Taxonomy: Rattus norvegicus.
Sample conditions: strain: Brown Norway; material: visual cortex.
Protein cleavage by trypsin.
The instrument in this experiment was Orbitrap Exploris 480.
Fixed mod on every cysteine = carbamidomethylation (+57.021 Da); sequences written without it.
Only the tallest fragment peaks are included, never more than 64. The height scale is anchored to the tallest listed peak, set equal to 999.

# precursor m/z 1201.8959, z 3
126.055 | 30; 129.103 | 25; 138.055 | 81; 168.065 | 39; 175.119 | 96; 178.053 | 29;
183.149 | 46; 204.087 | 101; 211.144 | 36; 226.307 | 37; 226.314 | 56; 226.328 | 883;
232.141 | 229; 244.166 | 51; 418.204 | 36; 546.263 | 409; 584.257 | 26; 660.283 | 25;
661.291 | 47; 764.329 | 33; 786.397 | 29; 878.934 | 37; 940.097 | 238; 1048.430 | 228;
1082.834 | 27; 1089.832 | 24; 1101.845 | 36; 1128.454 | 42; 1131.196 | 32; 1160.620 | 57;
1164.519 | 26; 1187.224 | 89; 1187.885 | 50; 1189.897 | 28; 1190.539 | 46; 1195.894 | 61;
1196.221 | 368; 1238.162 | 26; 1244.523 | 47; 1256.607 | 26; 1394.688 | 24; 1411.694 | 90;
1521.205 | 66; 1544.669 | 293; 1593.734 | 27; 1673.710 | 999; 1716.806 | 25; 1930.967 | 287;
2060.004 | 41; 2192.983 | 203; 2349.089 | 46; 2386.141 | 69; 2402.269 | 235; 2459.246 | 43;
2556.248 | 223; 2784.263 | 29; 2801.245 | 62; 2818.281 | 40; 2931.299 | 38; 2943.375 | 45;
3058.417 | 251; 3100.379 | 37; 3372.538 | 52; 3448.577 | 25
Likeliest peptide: LTSGQGLEGPWERPPPLDEPQRDGNSEDQGEGR, probability 90%
Precursor mass error: +1.0 ppm
Intensity explained: 62%
Backbone bonds with an ion: 12 of 32
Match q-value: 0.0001
Organism: Rattus norvegicus
Stretches of unproven order: L1-E8, G9-E12, P14-D18, P20-Q21, R22-D23, G24-E27, G30-E31
Fragment assignments:
ion	m/z
y1	175.119
int. PL-CO	183.149
int. PL	211.144
y2	232.141
y4	418.204
y5	546.263
y12(2+)	660.283
y6	661.291
y14-NH3(2+)	764.329
b8	786.397
y10	1048.430
precursor-H2O(3+)	1195.894
precursor-NH3(3+)	1196.221
b13	1411.694
b28-NH3(2+)	1521.205
y14	1544.669
b29(2+)	1593.734
y15	1673.710
b18	1930.967
b19	2060.004
y20	2192.983
y21	2349.089
b23	2556.248
y25-NH3	2801.245
y25	2818.281
b27	2943.375
b28	3058.417
y28-NH3	3100.379
b31	3372.538